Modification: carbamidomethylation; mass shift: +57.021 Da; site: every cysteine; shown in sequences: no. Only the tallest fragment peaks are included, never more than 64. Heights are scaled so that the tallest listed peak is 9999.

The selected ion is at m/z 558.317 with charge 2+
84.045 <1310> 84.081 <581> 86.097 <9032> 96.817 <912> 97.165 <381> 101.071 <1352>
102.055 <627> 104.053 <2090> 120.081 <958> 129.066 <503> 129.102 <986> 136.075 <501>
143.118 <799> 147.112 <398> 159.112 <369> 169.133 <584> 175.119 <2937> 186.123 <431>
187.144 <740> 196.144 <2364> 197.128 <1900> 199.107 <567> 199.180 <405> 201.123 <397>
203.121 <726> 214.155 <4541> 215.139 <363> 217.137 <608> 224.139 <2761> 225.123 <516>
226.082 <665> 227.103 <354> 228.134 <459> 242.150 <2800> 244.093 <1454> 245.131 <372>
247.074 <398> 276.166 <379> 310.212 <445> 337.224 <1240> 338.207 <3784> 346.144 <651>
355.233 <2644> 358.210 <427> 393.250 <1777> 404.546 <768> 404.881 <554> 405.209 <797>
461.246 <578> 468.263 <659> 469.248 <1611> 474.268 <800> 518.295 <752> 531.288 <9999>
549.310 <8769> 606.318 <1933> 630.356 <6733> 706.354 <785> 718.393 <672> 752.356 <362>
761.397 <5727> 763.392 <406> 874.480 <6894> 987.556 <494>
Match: QLLMVGGIER
Confidence: 99%
Matched intensity: 73%
Observed mass: 1114.619 Da
Peak labels:
84.045: Imm-E-H2O
86.097: Imm-L/I
101.071: a1
102.055: Imm-E
104.053: Imm-M
175.119: y1
214.155: a2
217.137: int(LM-CO)
224.139: b2-H2O
225.123: b2-NH3
228.134: int(GGI)
242.150: b2
245.131: int(LM)
337.224: b3-H2O
338.207: b3-NH3
355.233: b3
468.263: b4-H2O
469.248: b4-NH3
474.268: y4
531.288: y5
549.310: p-H2O²⁺
630.356: y6
761.397: y7
874.480: y8
987.556: y9

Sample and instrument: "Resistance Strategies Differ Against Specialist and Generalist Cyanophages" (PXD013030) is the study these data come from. Protein digestion was performed with trypsin. The instrument in this experiment was Q Exactive; ions were fragmented by HCD.